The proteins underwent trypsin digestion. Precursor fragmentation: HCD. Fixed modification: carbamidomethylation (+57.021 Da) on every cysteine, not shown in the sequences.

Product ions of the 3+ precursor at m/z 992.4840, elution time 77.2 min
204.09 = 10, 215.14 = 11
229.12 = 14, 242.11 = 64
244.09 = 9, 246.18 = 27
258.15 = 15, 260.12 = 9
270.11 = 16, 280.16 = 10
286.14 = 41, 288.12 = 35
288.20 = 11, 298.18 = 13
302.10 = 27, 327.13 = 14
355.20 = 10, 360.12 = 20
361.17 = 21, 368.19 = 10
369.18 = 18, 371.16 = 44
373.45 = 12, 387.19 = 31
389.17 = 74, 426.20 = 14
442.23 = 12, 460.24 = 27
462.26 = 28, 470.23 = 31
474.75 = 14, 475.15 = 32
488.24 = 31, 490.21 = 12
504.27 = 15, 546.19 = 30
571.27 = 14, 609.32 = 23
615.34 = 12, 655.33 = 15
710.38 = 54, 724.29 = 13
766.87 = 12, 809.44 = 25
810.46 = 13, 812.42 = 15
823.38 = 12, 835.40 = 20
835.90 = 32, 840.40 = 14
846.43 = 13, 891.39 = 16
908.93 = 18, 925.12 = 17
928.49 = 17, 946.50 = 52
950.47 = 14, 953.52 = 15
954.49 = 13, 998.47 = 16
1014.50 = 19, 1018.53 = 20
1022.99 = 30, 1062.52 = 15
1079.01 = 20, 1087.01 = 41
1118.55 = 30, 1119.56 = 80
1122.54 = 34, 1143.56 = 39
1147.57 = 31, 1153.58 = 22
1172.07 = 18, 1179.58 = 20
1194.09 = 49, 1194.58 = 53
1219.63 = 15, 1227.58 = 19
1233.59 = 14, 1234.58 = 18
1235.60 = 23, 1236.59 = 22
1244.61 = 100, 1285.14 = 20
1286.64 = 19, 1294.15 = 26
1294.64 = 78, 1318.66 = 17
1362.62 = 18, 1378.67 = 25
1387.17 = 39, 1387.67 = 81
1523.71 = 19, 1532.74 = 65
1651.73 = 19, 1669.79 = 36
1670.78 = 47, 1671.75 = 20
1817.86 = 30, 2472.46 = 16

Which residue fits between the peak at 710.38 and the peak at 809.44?
The peaks are 99.06 apart, matching valine (V) with residue mass 99.07.

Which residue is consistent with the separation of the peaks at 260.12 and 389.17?
The gap is 129.05, which matches glutamate (E), residue mass 129.04.

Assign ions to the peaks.
246.18 y2 +VK, 462.26 y4 +SE, 609.32 y5 +F, 710.38 y6 +T, 809.44 y7 +V, 946.50 y8 +H, 1118.55 y10 +GD, 1233.59 y11 +D, 1362.62 y12 +E, 1532.74 y14 +GL, 766.87 y14²⁺, 1669.79 y15 +H, 835.40 y15²⁺, 908.93 y16²⁺ +F, 1087.01 y19²⁺ +ENL, 1143.56 y20²⁺ +L, 1194.09 y21²⁺ +T, 1244.61 y22²⁺ +T, 1294.15 y23²⁺ +V, 1387.17 y25²⁺ +GE, 925.12 y25³⁺, 260.12 b3 +TTG, 389.17 b4 +E, 488.24 b5 +V, 928.49 y8-H2O, 1235.60 y22-H2O²⁺, 1285.14 y23-H2O²⁺, 1378.67 y25-NH3²⁺, 242.11 b3-H2O, 371.16 b4-H2O, 470.23 b5-H2O, 571.27 b6-H2O, 361.17 a4, 460.24 a5, 215.14 internal TL, 229.12 internal EV, 270.11 internal TGE-H2O, 286.14 internal GEV, 288.12 internal TGE, 302.10 internal EDG, 387.19 internal TGEV, 835.90 y15²⁺ iso1, 1234.58 y11 iso1, 1387.67 y25²⁺ iso1

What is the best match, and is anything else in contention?
TTGEVTTLENLFHGLEDGDHVTFSEVK
Probability: 99%